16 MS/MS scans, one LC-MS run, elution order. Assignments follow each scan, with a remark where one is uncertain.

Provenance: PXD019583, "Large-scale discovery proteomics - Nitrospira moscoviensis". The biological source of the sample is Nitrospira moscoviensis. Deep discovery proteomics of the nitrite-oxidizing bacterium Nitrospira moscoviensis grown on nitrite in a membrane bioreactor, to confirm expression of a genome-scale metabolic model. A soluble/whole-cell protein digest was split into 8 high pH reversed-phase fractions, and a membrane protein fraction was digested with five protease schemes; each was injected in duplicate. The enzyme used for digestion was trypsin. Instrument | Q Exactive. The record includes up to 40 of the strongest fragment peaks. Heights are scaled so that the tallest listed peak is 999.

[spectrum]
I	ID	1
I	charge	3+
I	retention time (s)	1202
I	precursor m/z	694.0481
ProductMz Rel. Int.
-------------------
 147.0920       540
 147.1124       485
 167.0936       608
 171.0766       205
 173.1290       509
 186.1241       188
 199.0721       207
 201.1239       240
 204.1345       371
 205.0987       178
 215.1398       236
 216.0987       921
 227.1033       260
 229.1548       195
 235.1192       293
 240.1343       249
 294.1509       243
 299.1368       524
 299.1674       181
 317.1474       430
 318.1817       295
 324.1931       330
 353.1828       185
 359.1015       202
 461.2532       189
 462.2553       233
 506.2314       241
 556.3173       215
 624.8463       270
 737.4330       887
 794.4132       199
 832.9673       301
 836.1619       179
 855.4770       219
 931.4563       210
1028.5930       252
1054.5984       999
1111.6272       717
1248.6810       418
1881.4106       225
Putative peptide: TNTVGFIVHPEANRVQIK(+57.02) (confidence 35%)
Matched peaks: 216.0987 (b2); 1111.6272 (y9); 299.1368 (b3-18); 317.1474 (b3); 1248.6810 (y10); 204.1345 (y1); 832.9673 (y14^2+); 318.1817 (GFI internal); 624.8463 (y10^2+); 556.3173 (y9^2+); 199.0721 (b2-17); 186.1241 (y1-18)

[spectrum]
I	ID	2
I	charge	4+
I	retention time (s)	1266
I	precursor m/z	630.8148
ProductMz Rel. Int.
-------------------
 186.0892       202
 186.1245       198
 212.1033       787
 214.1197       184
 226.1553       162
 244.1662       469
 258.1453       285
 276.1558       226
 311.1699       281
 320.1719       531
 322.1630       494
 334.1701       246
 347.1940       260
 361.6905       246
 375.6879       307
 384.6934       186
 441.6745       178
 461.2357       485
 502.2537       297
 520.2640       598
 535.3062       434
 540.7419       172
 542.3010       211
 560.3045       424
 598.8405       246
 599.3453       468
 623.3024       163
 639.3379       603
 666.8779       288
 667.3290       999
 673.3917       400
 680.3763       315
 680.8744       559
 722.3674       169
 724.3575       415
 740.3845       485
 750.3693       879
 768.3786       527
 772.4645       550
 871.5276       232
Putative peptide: (+27.99)-HRPTFTPNVDM(+15.99)GDHVVIVNAEK (confidence 90%)
Matched peaks: 667.3290 (b5); 750.3693 (b6-18); 212.1033 (PN internal); 639.3379 (a5); 520.2640 (b4); 772.4645 (y7); 768.3786 (b6); 322.1630 (b2); 461.2357 (y4); 740.3845 (a6); 560.3045 (y5); 673.3917 (y6); 375.6879 (b6-18^2+); 502.2537 (b4-18); 258.1453 (y2-18); 311.1699 (PNV internal); 347.1940 (y3); 334.1701 (b5^2+); 871.5276 (y8); 276.1558 (y2); 186.0892 (NA internal); 186.1245 (NV-28 internal); 384.6934 (b6^2+); 214.1197 (NV internal)

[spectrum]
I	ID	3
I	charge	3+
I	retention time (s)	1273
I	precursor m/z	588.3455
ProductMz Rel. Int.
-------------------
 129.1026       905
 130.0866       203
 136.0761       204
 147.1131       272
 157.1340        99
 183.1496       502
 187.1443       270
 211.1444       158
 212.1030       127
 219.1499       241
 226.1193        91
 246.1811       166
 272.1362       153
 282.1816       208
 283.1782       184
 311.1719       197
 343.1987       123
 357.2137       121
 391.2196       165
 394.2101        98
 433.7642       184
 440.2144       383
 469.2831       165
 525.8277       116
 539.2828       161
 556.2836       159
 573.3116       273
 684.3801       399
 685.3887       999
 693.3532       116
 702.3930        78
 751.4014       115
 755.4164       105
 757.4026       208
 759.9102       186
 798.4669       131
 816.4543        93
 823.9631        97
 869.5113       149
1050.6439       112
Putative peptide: (+27.99)-SRIGNKPIAIPGGVEVK (confidence 80%)
Matched peaks: 685.3887 (y7); 129.1026 (y1-18); 684.3801 (b6); 440.2144 (PGGVE internal); 147.1131 (y1); 282.1816 (PIA internal); 130.0866 (y1-17); 311.1719 (PGGV internal); 246.1811 (y2); 391.2196 (b7^2+); 539.2828 (PGGVEV internal); 556.2836 (b5); 272.1362 (b2); 869.5113 (y9); 798.4669 (y8); 212.1030 (PGG internal); 343.1987 (y7^2+); 357.2137 (y3-18)

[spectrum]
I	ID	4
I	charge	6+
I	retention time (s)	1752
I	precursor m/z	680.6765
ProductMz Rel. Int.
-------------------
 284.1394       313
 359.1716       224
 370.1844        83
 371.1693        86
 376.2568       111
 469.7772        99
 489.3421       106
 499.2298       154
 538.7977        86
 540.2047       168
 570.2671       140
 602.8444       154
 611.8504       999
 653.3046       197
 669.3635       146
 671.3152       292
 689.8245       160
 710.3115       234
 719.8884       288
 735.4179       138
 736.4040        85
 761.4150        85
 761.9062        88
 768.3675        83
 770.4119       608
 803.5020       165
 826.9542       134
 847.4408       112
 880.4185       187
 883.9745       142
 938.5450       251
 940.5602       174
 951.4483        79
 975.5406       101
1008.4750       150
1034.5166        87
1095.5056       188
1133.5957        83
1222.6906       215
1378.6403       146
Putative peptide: AGTWTATPWSGAGLAVHTGEDPFNITTDPNAHGKEIKTK at M+2 (confidence 40%); AGTWTATPWSGAGIAVHTGEDPFNITTDPNAHGKEIKTK at M+2 (confidence 40%); AGTWTATPWSGAGLAVHTGEDPFN(+0.98)ITTDPNAHGKEIKTK at M+1 (confidence 5%)
Matched peaks (best match): 611.8504 (y11^2+); 770.4119 (y14^2+); 284.1394 (PW internal); 671.3152 (b7-18); 719.8884 (y13^2+); 359.1716 (WTA internal); 1222.6906 (y11); 940.5602 (y8); 803.5020 (y7); 602.8444 (y11-18^2+); 499.2298 (b5-18); 669.3635 (y12^2+); 883.9745 (y16^2+); 570.2671 (b6-18); 826.9542 (y15^2+); 376.2568 (y3); 489.3421 (y4); 761.9062 (y14-17^2+); 371.1693 (PWS internal); 768.3675 (b8-18)

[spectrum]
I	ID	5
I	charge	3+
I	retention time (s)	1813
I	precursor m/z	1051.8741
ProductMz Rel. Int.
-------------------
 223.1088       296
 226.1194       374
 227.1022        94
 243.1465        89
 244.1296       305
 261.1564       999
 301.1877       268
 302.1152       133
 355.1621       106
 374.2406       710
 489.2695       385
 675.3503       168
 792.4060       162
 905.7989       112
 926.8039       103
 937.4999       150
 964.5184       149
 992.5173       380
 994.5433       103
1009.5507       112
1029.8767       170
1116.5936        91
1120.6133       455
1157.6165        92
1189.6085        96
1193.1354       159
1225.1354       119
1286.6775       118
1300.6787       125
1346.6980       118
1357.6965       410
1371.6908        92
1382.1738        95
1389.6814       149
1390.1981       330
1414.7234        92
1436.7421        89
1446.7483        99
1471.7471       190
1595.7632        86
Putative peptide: SYSGRIQSLKPEQIERLGGMM(+15.99)VWDLNK at M+2 (confidence 35%); SYSGRIQSLKPEQIERLGGM(+15.99)MVWDLNK at M+2 (confidence 35%); SYSGRIQSLKPEQ(+0.98)IERLGGMM(+15.99)VWDLNK at M+1 (confidence 20%)
Matched peaks (best match): 261.1564 (y2); 374.2406 (y3); 1120.6133 (b10); 489.2695 (y4); 992.5173 (b9); 244.1296 (y2-17); 223.1088 (a2); 1029.8767 (parent-64^3+); 675.3503 (y5); 792.4060 (b7); 964.5184 (a9); 1389.6814 (b24^2+); 302.1152 (WD internal); 1346.6980 (b12); 355.1621 (PEQ internal); 1189.6085 (b21^2+); 227.1022 (PE internal); 243.1465 (y2-18)

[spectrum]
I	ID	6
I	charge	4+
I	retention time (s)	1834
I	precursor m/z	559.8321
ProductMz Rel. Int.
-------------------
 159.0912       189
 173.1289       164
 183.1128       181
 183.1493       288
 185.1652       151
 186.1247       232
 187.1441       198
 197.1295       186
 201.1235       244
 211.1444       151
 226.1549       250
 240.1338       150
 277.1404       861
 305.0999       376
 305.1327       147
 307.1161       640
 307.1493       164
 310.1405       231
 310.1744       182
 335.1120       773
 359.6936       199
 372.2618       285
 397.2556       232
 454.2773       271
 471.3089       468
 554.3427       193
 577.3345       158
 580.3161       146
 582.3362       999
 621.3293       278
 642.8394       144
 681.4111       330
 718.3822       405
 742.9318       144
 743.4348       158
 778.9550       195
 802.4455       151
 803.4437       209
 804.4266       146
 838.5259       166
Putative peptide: (+27.99)-RLVGQVAANLRAIKPPDVYK (confidence 40%)
Matched peaks: 582.3362 (b5); 718.3822 (y6); 681.4111 (b6); 621.3293 (y5); 454.2773 (b4); 397.2556 (b3); 310.1405 (PPD internal); 359.6936 (y6^2+); 554.3427 (a5); 310.1744 (y2); 743.4348 (y13^2+ isotope); 742.9318 (y13^2+)

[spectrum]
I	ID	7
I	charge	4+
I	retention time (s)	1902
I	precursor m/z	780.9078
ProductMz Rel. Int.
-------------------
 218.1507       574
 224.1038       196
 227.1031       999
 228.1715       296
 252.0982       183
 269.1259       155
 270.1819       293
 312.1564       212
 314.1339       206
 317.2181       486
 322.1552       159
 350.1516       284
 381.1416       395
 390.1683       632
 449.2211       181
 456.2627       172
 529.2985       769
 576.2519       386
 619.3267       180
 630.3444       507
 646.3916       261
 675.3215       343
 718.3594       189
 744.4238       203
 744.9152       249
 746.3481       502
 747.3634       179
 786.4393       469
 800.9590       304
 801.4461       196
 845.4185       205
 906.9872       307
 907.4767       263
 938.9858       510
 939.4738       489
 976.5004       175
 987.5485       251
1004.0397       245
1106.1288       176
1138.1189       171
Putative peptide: GNPEYWVAVVKPGRILYEM(+15.99)DGVTPDVAK at M+1 (confidence 85%)
Matched peaks: 529.2985 (y5); 390.1683 (PEY internal); 218.1507 (y2); 938.9858 (y17^2+); 630.3444 (y6); 746.3481 (PEYWVA internal); 317.2181 (y3); 786.4393 (y8); 381.1416 (b4-17); 906.9872 (y17-64^2+); 270.1819 (VAV internal); 312.1564 (PDV internal); 314.1339 (TPD internal); 252.0982 (b3-17); 449.2211 (YWV internal); 456.2627 (WVAV internal); 269.1259 (b3)

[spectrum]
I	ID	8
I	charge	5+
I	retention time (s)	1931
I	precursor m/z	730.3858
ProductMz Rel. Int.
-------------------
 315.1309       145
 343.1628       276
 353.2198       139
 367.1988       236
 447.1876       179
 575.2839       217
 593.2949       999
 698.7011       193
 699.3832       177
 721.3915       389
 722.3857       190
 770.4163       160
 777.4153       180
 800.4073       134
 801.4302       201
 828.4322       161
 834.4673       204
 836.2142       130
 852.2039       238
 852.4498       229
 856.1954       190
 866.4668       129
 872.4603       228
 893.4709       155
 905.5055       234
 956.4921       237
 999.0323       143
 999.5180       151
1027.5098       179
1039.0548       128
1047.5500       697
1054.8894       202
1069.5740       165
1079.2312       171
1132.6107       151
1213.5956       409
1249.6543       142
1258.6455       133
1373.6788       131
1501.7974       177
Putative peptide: VQDAAGESRINLGELPSLLRYDSGEAAIKPEGYK at M+1 (confidence 85%)
Matched peaks: 593.2949 (y5); 1047.5500 (y19^2+); 721.3915 (y6); 343.1628 (b3); 367.1988 (y3); 905.5055 (y8); 575.2839 (y5-18); 834.4673 (y7); 1054.8894 (y29^3+); 698.7011 (y19^3+); 447.1876 (PEGY internal); 1027.5098 (b10); 315.1309 (QDA internal); 999.0323 (y18^2+); 1249.6543 (y12)

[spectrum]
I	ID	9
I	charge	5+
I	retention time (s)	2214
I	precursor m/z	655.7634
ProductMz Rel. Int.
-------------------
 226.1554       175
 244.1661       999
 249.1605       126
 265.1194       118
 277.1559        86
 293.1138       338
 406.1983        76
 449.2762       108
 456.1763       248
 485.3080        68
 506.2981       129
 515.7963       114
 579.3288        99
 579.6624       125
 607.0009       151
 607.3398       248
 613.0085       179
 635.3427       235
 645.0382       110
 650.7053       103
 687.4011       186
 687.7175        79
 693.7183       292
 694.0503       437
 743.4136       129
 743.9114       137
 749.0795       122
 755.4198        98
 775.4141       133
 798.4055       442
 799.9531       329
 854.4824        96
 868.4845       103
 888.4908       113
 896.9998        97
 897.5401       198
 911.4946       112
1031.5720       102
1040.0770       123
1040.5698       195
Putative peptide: LTRRFQLDEGVGLLHTLEPSVIYEYVPK at M+2 (confidence 90%)
Matched peaks: 244.1661 (y2); 798.4055 (y6); 694.0503 (b18^3+ isotope); 293.1138 (YE internal); 799.9531 (b14^2+); 693.7183 (b18^3+); 456.1763 (YEY internal); 635.3427 (y5); 897.5401 (b7-18); 1040.5698 (b18^2+ isotope); 613.0085 (b16^3+); 226.1554 (y2-18); 743.9114 (b13^2+ isotope); 506.2981 (y4); 743.4136 (b13^2+); 249.1605 (IY-28 internal); 579.6624 (b15^3+ isotope); 1040.0770 (b18^2+); 265.1194 (YE-28 internal); 515.7963 (b8^2+); 911.4946 (y7); 449.2762 (b7-18^2+); 650.7053 (b17^3+); 868.4845 (b15^2+); 1031.5720 (b18-17^2+); 579.3288 (b15^3+); 277.1559 (IY internal); 406.1983 (IYE internal)

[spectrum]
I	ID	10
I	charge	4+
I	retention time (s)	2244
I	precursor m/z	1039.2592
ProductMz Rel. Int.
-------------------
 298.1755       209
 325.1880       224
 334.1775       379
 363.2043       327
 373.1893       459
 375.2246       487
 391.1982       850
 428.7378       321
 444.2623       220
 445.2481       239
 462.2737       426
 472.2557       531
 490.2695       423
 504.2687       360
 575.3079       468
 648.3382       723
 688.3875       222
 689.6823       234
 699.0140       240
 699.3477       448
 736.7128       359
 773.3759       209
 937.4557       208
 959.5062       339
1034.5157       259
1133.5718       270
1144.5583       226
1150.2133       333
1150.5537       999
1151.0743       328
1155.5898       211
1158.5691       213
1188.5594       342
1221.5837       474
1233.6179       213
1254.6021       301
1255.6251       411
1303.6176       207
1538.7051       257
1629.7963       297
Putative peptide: GSVFVVDSGNTRVQQFMPAEEGSERLQEDAEALAELDK at M+2 (confidence 85%)
Matched peaks: 1150.5537 (y21^2+); 391.1982 (b4); 472.2557 (b5-18); 375.2246 (y3); 1221.5837 (y33^3+); 575.3079 (y5); 373.1893 (b4-18); 462.2737 (a5); 490.2695 (b5); 334.1775 (SVF internal); 504.2687 (y4); 1188.5594 (y32^3+); 959.5062 (y9); 1150.2133 (y31^3+); 363.2043 (a4); 1254.6021 (y34^3+); 688.3875 (y6); 773.3759 (b8-18); 937.4557 (y17^2+); 1303.6176 (y35^3+)

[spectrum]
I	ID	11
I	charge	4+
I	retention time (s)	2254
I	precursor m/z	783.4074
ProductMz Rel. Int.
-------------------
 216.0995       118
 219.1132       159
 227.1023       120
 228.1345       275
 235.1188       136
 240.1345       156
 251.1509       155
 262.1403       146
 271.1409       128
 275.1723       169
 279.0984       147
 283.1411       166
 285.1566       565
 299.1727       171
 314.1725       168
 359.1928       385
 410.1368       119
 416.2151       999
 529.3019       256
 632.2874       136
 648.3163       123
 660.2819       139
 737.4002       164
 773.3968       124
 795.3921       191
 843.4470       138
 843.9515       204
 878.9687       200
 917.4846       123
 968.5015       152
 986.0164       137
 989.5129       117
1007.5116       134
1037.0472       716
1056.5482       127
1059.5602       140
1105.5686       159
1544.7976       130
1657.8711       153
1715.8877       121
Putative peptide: VANLYDMIHPNALDNMTVRSVFVIGPDK at M+1 (confidence 90%)
Matched peaks: 416.2151 (y4); 1037.0472 (y19^2+); 285.1566 (b3); 359.1928 (y3); 228.1345 (NL internal); 529.3019 (y5); 299.1727 (ANL internal); 283.1411 (PNA internal); 1105.5686 (y20^2+); 251.1509 (IH internal); 279.0984 (YD internal); 262.1403 (y2); 235.1188 (HP internal); 410.1368 (YDM internal)

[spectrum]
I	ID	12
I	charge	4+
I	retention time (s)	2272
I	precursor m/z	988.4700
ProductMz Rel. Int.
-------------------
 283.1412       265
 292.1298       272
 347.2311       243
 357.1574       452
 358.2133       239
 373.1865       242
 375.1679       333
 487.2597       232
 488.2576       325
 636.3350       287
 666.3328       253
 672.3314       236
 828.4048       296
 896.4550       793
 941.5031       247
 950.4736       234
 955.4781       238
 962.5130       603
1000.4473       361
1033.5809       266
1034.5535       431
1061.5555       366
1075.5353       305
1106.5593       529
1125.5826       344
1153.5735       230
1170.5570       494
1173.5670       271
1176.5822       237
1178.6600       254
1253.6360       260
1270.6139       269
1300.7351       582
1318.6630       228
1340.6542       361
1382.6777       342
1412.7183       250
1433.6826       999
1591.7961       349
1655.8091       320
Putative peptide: STWLFSKGQEYMWWNNVETKPYGGYPQFYDVK at M+2 (confidence 50%)
Matched peaks: 1433.6826 (y12); 896.4550 (y7); 357.1574 (b3-18); 375.1679 (b3); 488.2576 (b4); 1173.5670 (y10); 373.1865 (PQF internal)

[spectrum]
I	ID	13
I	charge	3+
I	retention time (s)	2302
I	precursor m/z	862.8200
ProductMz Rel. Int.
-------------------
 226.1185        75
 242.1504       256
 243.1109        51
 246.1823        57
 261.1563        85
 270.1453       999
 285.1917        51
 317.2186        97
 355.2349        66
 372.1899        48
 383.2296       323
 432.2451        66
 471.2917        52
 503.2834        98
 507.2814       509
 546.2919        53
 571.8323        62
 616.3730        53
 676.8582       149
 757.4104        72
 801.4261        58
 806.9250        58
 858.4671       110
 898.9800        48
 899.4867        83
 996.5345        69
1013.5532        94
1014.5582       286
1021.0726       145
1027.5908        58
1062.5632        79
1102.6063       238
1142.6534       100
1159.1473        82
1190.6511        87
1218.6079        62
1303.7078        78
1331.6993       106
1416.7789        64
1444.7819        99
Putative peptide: (+27.99)-QLLYSEAARASILKGVNQLADAVK (confidence 90%)
Matched peaks: 270.1453 (b2); 383.2296 (b3); 1014.5582 (y10); 242.1504 (a2); 1102.6063 (y21^2+); 1021.0726 (y20^2+); 858.4671 (y8); 1331.6993 (b12); 1142.6534 (y11); 1444.7819 (b13); 503.2834 (y5); 317.2186 (y3); 1159.1473 (y22^2+); 1303.7078 (a12); 355.2349 (a3); 432.2451 (y4); 1416.7789 (a13); 571.8323 (y11^2+); 1218.6079 (b11); 246.1823 (y2); 546.2919 (b4); 616.3730 (y6); 243.1109 (NQ internal); 285.1917 (KGV internal)

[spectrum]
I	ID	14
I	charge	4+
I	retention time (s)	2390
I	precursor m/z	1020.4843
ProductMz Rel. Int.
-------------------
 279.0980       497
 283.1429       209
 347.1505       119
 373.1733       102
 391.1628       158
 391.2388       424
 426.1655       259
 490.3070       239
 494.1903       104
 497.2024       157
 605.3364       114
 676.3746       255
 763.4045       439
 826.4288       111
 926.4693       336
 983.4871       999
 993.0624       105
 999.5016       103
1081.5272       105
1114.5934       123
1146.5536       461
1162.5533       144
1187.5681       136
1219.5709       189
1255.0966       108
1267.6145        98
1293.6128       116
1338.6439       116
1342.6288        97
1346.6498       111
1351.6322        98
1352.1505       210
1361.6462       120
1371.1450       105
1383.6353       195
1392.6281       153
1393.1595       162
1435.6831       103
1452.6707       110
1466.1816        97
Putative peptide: DYFAMVYANRVDVYAQRM(+15.99)LDASSTFYGYSADVMLK at M+2 (confidence 60%); DYFAM(+15.99)VYANRVDVYAQRMLDASSTFYGYSADVMLK at M+2 (confidence 30%)
The peaks do not settle the modification site.
Matched peaks (best match): 983.4871 (y9); 279.0980 (b2); 1146.5536 (y10); 763.4045 (y7); 391.2388 (y3); 926.4693 (y8); 426.1655 (b3); 676.3746 (y6); 490.3070 (y4); 1383.6353 (b24-18^2+); 1219.5709 (b20^2+); 497.2024 (b4); 1392.6281 (b24^2+); 1293.6128 (y11); 605.3364 (y5); 1255.0966 (b21^2+); 373.1733 (SADV internal); 1466.1816 (b25^2+)

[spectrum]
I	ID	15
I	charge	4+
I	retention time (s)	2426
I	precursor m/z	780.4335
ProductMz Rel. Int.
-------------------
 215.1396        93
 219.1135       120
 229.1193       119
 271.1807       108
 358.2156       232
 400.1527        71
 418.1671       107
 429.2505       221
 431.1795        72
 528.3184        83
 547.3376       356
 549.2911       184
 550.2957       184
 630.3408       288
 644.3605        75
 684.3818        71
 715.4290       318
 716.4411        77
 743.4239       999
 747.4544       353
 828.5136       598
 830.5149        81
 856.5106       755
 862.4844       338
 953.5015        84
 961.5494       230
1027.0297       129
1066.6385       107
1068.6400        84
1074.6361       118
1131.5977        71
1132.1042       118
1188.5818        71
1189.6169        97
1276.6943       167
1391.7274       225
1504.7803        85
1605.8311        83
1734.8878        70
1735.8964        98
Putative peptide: VRSMVGLIPLFAVETLDSDLVDSLPRFK at M+1 (confidence 99%)
Matched peaks: 743.4239 (b7); 856.5106 (b8); 828.5136 (a8); 547.3376 (y4); 747.4544 (y6); 862.4844 (y7); 715.4290 (a7); 630.3408 (b6); 358.2156 (PLF internal); 961.5494 (y8); 1391.7274 (y12); 429.2505 (PLFA internal); 1276.6943 (y11); 219.1135 (FA internal); 229.1193 (b4-17^2+); 1074.6361 (y9); 1132.1042 (y20^2+ isotope); 1066.6385 (b10); 1735.8964 (y15 isotope); 215.1396 (TL internal); 528.3184 (PLFAV internal); 1605.8311 (y14); 431.1795 (LDSD internal); 1131.5977 (y20^2+); 1734.8878 (y15)

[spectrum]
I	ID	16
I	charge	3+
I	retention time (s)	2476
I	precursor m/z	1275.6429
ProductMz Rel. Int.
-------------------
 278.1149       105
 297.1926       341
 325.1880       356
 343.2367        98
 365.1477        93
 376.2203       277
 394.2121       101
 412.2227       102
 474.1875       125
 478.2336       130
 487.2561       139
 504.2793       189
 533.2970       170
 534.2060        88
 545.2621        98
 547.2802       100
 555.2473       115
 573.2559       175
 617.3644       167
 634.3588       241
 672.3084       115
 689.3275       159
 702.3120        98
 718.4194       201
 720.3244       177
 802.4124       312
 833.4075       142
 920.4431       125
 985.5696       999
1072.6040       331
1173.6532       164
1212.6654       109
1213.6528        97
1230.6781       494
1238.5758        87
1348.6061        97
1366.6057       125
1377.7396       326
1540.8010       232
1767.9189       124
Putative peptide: AGDTEVFLSWM(+15.99)EVPGAVSYNLYFGTSPGLTLQGATK at M+2 (confidence 75%); AGDTEVFLSWMEVP(+15.99)GAVSYNLYFGTSPGLTLQGATK at M+2 (confidence 10%)
The peaks do not settle the modification site.
Matched peaks (best match): 985.5696 (y10); 1230.6781 (y13); 325.1880 (VPGA internal); 1072.6040 (y11); 1377.7396 (y14); 376.2203 (y4); 1540.8010 (y15); 718.4194 (y7); 504.2793 (y5); 720.3244 (b7); 573.2559 (b6); 617.3644 (y6); 1173.6532 (y12); 833.4075 (b8); 487.2561 (y5-17); 478.2336 (SYNL internal); 474.1875 (b5); 920.4431 (b9); 1767.9189 (y17); 555.2473 (b6-18); 1212.6654 (y13-18); 278.1149 (YN internal); 412.2227 (PGAVS internal); 702.3120 (b7-18); 545.2621 (a6); 1213.6528 (y13-17); 365.1477 (SYN internal)